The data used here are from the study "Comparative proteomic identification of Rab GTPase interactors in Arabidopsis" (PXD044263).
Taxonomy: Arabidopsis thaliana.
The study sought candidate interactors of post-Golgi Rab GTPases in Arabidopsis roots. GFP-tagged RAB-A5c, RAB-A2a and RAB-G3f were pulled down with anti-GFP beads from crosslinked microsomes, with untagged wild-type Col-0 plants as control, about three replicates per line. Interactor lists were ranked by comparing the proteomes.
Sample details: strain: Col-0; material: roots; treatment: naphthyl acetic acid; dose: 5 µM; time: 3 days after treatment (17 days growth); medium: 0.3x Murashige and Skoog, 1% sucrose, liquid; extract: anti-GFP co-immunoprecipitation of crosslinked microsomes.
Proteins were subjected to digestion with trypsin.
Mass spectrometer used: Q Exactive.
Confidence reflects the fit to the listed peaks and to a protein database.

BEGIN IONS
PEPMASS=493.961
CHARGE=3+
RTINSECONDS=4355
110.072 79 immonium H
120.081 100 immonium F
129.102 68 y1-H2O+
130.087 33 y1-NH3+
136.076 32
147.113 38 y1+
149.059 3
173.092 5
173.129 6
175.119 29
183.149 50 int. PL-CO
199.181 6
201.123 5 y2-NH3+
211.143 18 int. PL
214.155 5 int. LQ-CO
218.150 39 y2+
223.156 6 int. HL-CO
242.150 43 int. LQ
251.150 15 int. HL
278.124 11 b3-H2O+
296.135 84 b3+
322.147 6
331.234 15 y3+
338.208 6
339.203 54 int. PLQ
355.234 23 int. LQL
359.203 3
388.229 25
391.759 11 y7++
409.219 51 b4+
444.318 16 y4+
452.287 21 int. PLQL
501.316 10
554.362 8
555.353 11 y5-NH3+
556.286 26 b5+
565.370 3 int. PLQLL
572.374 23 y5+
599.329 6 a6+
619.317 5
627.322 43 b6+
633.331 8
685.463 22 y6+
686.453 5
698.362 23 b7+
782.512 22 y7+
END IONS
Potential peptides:
  SAHLFAAPLQLLAK (0.99)
Molecular formula: C70H114N18O17; Calculated mass: 1478.8609 Da; Backbone bonds with an ion: 11 of 13; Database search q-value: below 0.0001; From protein: Protein GFS12 (GFS12, F4JY12); Precursor neutral mass: 1478.861 Da; Order taken from the database: S1-H3